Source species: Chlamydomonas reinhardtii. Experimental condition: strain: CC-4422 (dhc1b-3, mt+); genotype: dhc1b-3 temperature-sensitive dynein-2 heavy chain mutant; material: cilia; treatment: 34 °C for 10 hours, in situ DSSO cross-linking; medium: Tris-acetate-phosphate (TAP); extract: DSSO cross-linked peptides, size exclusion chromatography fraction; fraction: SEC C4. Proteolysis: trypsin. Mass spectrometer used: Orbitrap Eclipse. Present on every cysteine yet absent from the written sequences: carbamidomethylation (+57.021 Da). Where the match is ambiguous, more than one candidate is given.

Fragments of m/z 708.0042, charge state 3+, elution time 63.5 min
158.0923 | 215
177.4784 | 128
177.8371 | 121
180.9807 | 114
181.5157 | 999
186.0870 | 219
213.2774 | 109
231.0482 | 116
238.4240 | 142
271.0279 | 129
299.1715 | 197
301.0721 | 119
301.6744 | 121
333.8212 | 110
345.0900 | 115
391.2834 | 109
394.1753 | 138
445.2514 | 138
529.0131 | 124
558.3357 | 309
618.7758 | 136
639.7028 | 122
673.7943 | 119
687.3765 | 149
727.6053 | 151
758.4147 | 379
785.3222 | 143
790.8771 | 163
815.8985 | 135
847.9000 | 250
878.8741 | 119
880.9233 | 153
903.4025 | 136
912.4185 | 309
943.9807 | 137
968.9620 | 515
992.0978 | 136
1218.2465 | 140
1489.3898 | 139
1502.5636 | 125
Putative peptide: NALENM[+15.9949]RQDFEAELQAAR (99%)
Modified residues: oxidation on M6; Chemical formula: C87H140N28O32S; Calculated mass: 2120.9909 Da; Mass error: -0.1 ppm; Share of listed intensity explained: 43%; Backbone bonds with an ion: 9 of 17; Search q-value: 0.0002; From protein: Uncharacterized protein (CHLRE_10g424000v5, A0A2K3D9D7); Residues: 474-491; Protein's organism: Chlamydomonas reinhardtii; Precursor neutral mass: 2120.991 Da; Residues the ladder does not order: N1-A2, M6-E11, A16-R18
Assignments:
a2	158.0923
b2	186.0870
b3	299.1715
y4	445.2514
y5	558.3357
b11-H2O²⁺	673.7943
y6	687.3765
y7	758.4147
y13²⁺	790.8771
y14-CH4SO²⁺	815.8985
y14²⁺	847.9000
b15²⁺	903.4025
y15²⁺	912.4185
y16²⁺	968.9620